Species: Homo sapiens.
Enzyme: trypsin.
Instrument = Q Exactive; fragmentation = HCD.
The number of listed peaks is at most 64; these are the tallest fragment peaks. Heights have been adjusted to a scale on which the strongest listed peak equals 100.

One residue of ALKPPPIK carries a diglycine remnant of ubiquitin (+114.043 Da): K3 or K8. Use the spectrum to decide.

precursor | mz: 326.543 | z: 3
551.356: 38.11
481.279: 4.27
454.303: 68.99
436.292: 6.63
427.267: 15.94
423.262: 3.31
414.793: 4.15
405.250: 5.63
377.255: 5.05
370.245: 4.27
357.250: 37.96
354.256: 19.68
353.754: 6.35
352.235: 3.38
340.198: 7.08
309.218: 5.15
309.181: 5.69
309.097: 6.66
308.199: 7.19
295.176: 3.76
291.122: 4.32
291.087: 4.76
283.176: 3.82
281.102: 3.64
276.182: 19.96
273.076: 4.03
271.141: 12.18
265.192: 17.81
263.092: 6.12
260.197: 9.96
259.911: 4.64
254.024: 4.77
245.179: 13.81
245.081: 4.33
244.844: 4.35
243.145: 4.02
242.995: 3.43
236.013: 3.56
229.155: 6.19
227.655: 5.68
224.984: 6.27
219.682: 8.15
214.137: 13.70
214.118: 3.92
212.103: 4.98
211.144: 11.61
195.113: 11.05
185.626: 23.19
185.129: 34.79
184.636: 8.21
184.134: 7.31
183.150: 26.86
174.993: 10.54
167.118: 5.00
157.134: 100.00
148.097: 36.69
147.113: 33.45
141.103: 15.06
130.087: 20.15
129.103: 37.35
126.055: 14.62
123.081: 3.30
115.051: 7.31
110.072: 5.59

The modification must be on K3, not on K8, to fit y3 at 357.250, y4 at 454.303 and y5 at 551.356. ALK[GG]PPPIK, with K3 as the site.

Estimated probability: 0.99
Peak annotations:
m/z 157.13: a2
m/z 454.30: y4
m/z 551.36: y5
m/z 357.25: y3
m/z 129.10: y1-H2O
m/z 185.13: b2
m/z 147.11: y1
m/z 183.15: int PI-CO
m/z 130.09: y1-NH3
m/z 276.18: y5++
m/z 427.27: b3
m/z 214.14: b3++
m/z 211.14: int PI
m/z 195.11: int PP
m/z 260.20: y2
m/z 308.20: int PPI
m/z 340.20: int K[GG]P
m/z 436.29: y4-H2O
m/z 227.66: y4++
m/z 405.25: int PPPI
m/z 167.12: b2-H2O